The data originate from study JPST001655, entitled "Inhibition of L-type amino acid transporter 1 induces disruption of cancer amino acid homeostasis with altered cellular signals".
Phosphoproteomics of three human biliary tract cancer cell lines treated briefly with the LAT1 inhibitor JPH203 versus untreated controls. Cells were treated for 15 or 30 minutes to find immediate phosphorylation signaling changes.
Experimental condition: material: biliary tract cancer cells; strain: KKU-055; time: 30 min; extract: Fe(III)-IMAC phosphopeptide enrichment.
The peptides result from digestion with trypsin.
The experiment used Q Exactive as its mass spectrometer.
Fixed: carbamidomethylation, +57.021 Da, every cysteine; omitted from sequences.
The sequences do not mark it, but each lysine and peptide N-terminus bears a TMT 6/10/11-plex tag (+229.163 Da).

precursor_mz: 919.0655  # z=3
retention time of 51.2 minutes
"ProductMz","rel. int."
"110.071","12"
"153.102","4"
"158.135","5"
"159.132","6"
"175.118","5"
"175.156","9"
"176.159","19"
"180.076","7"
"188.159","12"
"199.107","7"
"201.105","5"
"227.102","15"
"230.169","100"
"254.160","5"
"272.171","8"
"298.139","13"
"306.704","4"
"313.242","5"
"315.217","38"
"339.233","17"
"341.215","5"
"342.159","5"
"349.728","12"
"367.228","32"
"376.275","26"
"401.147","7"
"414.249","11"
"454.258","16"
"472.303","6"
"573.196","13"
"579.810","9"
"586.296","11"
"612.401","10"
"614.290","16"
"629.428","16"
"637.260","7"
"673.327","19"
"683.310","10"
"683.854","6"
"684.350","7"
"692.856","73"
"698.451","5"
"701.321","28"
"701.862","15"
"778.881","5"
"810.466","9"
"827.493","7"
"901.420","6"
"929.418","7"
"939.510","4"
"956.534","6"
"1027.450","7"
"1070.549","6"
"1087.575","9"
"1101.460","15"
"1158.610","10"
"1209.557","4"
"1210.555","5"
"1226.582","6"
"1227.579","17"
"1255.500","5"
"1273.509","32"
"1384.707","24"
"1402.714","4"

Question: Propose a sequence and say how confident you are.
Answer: HSCSPMGDGDPEAMEES(ph)PRK 99%

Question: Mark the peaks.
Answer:
110.071	immonium H
199.107	internal-PE-CO
227.102	internal-PE
230.169	tag ion
254.160	internal-PR
298.139	internal-PEA
306.704	y3-NH3²⁺
315.217	y3²⁺
339.233	a1
342.159	b4-H2O²⁺
349.728	y4-H3PO4²⁺
367.228	b1
376.275	y1
401.147	internal-PMGD
414.249	y5-H3PO4²⁺
454.258	b2
573.196	internal-PMGDGD
579.810	y8-H3PO4²⁺
586.296	a3
612.401	y3-NH3
614.290	b3
629.428	y3
637.260	b10²⁺
673.327	a4
683.310	b4-H2O
692.856	y10-H3PO4²⁺
698.451	y4-H3PO4
701.321	b4
778.881	y12-H3PO4²⁺
827.493	y5-H3PO4
901.420	a6
929.418	b6
956.534	y6-H3PO4
1087.575	y7-H3PO4
1101.460	b8
1158.610	y8-H3PO4
1255.500	b10-H2O
1273.509	b10
1384.707	y10-H3PO4

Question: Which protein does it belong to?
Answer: Ubiquitin carboxyl-terminal hydrolase 36 (USP36, Q9P275), residues 936 to 955.